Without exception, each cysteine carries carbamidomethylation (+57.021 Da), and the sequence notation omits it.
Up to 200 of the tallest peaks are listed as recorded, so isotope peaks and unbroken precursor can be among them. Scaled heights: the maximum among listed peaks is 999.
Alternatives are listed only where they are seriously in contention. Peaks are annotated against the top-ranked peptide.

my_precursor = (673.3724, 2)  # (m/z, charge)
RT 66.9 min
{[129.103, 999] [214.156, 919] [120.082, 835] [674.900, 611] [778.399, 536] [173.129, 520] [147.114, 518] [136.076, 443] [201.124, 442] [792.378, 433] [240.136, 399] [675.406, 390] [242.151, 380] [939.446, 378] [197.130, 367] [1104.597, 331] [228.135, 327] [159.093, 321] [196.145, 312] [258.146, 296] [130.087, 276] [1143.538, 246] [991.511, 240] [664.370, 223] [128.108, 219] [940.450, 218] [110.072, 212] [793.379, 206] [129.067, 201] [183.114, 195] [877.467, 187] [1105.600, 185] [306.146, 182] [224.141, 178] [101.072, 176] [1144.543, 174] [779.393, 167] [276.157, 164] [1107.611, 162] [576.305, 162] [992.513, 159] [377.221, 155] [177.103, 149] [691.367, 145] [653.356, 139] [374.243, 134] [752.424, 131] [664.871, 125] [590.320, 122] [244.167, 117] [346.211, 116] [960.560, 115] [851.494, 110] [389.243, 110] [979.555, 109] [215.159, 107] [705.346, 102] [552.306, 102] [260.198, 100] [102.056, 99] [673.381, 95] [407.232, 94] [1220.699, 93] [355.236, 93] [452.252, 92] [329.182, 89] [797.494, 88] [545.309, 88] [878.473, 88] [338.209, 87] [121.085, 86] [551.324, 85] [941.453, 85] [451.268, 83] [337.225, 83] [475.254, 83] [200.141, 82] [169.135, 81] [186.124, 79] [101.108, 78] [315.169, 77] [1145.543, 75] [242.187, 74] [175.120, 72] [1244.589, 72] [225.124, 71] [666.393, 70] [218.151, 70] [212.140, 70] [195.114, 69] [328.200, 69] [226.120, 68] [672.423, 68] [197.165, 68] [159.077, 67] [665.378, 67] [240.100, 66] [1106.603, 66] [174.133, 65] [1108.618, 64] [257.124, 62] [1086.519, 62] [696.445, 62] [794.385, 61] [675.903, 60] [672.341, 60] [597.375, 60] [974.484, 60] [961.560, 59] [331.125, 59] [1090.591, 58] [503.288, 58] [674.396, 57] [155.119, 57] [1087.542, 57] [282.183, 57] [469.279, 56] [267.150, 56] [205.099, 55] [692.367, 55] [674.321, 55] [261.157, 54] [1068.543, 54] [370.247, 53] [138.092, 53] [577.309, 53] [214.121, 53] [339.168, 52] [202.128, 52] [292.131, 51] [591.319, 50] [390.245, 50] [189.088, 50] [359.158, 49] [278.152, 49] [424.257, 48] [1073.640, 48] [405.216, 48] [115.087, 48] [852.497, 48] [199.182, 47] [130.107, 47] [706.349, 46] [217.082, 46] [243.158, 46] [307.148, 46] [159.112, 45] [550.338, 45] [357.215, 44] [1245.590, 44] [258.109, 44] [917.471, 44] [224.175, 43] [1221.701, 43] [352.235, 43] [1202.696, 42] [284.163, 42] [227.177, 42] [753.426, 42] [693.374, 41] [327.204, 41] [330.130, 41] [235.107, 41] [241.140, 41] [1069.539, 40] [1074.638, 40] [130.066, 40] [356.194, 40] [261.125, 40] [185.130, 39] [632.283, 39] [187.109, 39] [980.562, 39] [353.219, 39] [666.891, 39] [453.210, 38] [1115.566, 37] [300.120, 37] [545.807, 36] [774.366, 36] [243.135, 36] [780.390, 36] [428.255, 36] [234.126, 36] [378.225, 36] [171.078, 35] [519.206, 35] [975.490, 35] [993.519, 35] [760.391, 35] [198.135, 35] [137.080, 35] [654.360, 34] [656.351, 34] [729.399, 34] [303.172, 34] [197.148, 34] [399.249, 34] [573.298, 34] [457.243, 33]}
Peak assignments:
| m/z | ion |
|---|---|
| 147.114 | y1 |
| 260.198 | y2 |
| 374.243 | y3 |
| 503.288 | y4 |
| 590.320 | y5 |
| 691.367 | y6 |
| 778.399 | y7 |
| 877.467 | y8 |
| 991.511 | y9 |
| 1104.597 | y10 |
| 242.151 | b2 |
| 355.236 | b3 |
| 469.279 | b4 |
| 129.103 | y1-H2O |
| 130.087 | y1-NH3 |
| 242.187 | y2-H2O |
| 357.215 | y3-NH3 |
| 760.391 | y7-H2O |
| 974.484 | y9-NH3 |
| 224.141 | b2-H2O |
| 225.124 | b2-NH3 |
| 337.225 | b3-H2O |
| 338.209 | b3-NH3 |
| 451.268 | b4-H2O |
| 452.252 | b4-NH3 |
| 550.338 | b5-H2O |
| 551.324 | b5-NH3 |
| 1068.543 | b10-H2O |
| 101.072 | a1 |
| 214.156 | a2 |
| 664.370 | p-H2O++ |
| 327.204 | internal-LNV |
| 331.125 | internal-SEN |
| 101.108 | immonium K |
| 102.056 | immonium E |
| 130.107 | y1-H2O isotope |
| 215.159 | a2 isotope |
| 591.319 | y5 isotope |
| 664.871 | p-H2O++ isotope |
| 665.378 | p-H2O++ 2nd isotope |
| 692.367 | y6 isotope |
| 693.374 | y6 2nd isotope |
| 878.473 | y8 isotope |
| 975.490 | y9-NH3 isotope |
| 992.513 | y9 isotope |
| 993.519 | y9 2nd isotope |
| 1069.539 | b10-H2O isotope |
| 1105.600 | y10 isotope |
| 1106.603 | y10 2nd isotope |
Rank 1: QILNVSTSENLK (99%)
Mods: none | Elemental formula: C57H100N16O21 | Theoretical neutral mass: 1344.7249 Da | Error: +4.0 ppm | Bond coverage: 10 of 11 | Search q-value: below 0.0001 | Taxon: Candida albicans
Looks chimeric with: VTGFFSETEQAK (2+, m/z 672.33): b2 201.124, y2 218.151, b3 258.146, y3 346.211, b4 405.216, y4 475.254, y5 576.305, y6 705.346, y7 792.378, y8 939.446, y9 1086.519, y10 1143.538, y11 1244.589

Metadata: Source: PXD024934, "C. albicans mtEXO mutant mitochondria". Sample origin: Candida albicans. Protein digestion was performed with trypsin. The spectra come from LTQ Orbitrap Elite, and fragmentation was by HCD.